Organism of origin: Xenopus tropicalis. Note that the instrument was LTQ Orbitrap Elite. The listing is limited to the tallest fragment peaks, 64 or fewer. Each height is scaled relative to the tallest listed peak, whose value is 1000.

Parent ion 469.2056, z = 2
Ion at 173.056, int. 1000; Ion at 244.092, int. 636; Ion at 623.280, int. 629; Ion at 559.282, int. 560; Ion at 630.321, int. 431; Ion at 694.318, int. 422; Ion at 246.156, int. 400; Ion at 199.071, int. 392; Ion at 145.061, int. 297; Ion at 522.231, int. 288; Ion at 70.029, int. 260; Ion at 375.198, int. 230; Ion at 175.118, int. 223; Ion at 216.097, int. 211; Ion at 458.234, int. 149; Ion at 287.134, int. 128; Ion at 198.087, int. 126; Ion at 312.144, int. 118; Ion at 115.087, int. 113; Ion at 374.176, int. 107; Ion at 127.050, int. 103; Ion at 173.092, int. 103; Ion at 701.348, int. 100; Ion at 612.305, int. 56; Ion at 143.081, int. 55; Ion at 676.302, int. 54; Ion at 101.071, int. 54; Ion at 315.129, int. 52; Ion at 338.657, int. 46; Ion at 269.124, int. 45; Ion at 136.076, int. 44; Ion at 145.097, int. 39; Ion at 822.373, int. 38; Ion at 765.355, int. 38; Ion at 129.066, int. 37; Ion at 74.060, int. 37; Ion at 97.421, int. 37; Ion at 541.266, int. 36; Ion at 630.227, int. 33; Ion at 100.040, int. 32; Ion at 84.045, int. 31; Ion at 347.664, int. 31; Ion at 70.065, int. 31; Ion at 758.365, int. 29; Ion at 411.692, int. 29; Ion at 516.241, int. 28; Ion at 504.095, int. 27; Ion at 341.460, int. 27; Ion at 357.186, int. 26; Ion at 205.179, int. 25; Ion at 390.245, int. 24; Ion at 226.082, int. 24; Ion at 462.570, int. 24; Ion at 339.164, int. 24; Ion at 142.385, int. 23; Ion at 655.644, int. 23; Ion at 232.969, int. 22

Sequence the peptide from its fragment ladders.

For the precursor at m/z 469.2056 in charge state 2+, the neutral mass is 936.397 Da.

y ladder from the C-terminus, baseline water + proton = 19.018:
y1 175.118: +156.100 = R
y2 246.156: +71.038 = A
y3 375.198: +129.042 = E
y4 522.231: +147.033 = M(+15.99)
y5 623.280: +101.049 = T
y6 694.318: +71.038 = A
y7 765.355: +71.037 = A
y8 822.373: +57.018 = G
Final y -> MH+: 115.03 = possibly D

b ions, from the N-terminus, starting at a proton (1.007):
b2 173.056: +172.049 = a mass that would fit D + G
b3 244.092: +71.036 = A
b4 315.129: +71.037 = A

Putting the steps together: <115.03>GAATM(ox)EAR. This is not a full sequence.

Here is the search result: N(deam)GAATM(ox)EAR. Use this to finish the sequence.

N(deam) accounts for the 115.03 gap (calc. 115.027).
The peptide's calculated mass is 936.397 Da.

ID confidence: near certain, 99%
Annotation: 173.06 = b2+, 244.09 = b3+, 623.28 = y5+, 559.28 = y5-CH4SO+, 630.32 = y6-CH4SO+, 694.32 = y6+, 246.16 = y2+, 145.06 = a2+, 522.23 = y4+, 375.20 = y3+, 175.12 = y1+, 216.10 = a3+, 458.23 = y4-CH4SO+, 287.13 = a4+, 312.14 = y5++, 115.09 = AA-CO internal, 374.18 = y7-H2O++, 173.09 = AT internal, 701.35 = y7-CH4SO+, 143.08 = AA internal, 676.30 = y6-H2O+, 101.07 = GA-CO internal, 315.13 = b4+, 338.66 = y6-H2O++, 145.10 = AT-CO internal, 822.37 = y8+, 765.36 = y7+, 129.07 = GA internal, 74.06 = T immonium, 84.05 = E-H2O immonium, 347.66 = y6++, 411.69 = y8++, 357.19 = y3-H2O+, 226.08 = b3-H2O+, 339.16 = y6-H2O++ 13C